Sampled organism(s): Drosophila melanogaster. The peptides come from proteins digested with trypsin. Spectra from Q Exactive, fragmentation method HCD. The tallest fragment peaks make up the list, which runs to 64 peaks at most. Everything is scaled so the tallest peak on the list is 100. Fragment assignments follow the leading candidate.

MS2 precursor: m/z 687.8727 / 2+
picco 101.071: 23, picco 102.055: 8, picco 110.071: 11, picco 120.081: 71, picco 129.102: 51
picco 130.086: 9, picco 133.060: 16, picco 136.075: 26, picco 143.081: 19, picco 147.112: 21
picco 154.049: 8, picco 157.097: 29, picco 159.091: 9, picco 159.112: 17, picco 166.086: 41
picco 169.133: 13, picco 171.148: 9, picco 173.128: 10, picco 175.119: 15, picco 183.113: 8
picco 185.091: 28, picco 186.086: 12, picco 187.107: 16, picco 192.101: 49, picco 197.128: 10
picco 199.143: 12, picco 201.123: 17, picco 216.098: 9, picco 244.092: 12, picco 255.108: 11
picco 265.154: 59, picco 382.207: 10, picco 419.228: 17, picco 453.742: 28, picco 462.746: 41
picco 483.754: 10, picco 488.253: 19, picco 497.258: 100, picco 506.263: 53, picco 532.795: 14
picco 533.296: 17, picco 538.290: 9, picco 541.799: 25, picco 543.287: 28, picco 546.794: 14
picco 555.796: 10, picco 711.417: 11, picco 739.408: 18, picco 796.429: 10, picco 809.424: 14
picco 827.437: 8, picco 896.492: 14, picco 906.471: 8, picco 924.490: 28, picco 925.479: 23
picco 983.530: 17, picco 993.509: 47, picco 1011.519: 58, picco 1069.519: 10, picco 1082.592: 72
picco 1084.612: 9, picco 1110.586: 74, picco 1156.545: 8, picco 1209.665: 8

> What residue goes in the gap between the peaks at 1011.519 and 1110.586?
For a gap of 99.067, the match is valine (V), with residue mass 99.068.

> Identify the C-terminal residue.
Residue: phenylalanine (F).

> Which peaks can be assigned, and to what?
imm Q at 101.071; imm F at 120.081; a2 at 157.097; int. SV-28 at 159.112; y1 at 166.086; int. PV-28 at 169.133; int. VV-28 at 171.148; b2 at 185.091; int. GQ at 186.086; int. SV at 187.107; int. PV at 197.128; int. VV at 199.143; int. QS at 216.098; y2 at 265.154; int. PVGQ at 382.207; b9-18(2+) at 453.742; b9(2+) at 462.746; b10-18(2+) at 497.258; b10(2+) at 506.263; b5 at 543.287; b11-18(2+) at 546.794; b11(2+) at 555.796; a7 at 711.417; b7 at 739.408; b8 at 796.429; a9 at 896.492; b9-18 at 906.471; b9 at 924.490; a10 at 983.530; b10-18 at 993.509; b10 at 1011.519; a11 at 1082.592; b11 at 1110.586; b12 at 1209.665

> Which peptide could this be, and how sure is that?
SPTTRPVGQSVVF
Certainty: 99%

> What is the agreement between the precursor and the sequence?
+0.4 ppm, based on a calculated m/z of 687.8724.